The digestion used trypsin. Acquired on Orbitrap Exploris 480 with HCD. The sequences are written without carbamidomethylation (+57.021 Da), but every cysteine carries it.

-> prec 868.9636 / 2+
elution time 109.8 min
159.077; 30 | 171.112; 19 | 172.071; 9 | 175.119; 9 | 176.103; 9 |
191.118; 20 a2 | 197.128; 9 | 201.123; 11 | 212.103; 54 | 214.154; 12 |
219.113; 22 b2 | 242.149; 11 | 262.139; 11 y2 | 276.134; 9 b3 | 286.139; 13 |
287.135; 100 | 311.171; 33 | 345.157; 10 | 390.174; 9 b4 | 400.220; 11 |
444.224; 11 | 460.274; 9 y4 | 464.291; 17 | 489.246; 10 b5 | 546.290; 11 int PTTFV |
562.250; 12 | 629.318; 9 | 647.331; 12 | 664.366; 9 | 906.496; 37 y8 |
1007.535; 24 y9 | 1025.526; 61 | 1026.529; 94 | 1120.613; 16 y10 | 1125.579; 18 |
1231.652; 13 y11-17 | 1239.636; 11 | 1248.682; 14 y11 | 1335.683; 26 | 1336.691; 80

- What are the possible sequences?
  AFGNVQLTPTTFVVDK 0.99